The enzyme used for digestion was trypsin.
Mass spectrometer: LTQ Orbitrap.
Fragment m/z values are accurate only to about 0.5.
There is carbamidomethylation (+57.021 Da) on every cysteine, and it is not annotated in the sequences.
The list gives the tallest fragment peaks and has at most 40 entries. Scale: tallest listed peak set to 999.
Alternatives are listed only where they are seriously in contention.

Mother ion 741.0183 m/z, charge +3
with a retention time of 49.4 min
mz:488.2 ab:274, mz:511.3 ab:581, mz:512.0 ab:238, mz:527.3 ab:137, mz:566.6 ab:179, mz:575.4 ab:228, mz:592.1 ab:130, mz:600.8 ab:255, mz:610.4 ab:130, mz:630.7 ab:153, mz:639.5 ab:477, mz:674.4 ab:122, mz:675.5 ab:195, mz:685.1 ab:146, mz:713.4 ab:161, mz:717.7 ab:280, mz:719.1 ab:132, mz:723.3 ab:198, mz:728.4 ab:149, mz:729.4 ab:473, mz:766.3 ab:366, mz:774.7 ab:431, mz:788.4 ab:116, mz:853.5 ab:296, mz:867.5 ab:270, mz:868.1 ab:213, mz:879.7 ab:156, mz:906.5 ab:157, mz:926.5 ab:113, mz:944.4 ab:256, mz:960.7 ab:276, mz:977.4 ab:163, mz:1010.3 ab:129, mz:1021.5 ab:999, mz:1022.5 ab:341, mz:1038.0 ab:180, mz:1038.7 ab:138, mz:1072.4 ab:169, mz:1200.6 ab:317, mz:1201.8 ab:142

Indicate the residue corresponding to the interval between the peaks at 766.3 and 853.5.
The observed gap, 87.2, agrees with the residue mass of serine (S), 87.0.

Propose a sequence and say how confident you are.
#1 TTVGESVNGVQQPASSQSDAMK, probability 0.99

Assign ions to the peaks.
488.2 = b5, 511.3 = y10^2, 575.4 = y11^2 or b6, 600.8 = b12^2, 639.5 = y12^2, 674.4 = b7, 685.1 = b14^2, 728.4 = b15^2, 766.3 = y7, 774.7 = y15^2, 788.4 = b8, 853.5 = y8, 867.5 = y17^2, 879.7 = b18^2, 926.5 = b10-H2O, 944.4 = b10, 960.7 = y19^2, 1010.3 = y20^2, 1021.5 = y10, 1022.5 = y10 M+1, 1038.0 = b21^2, 1072.4 = b11, 1200.6 = b12, 1201.8 = b12 M+1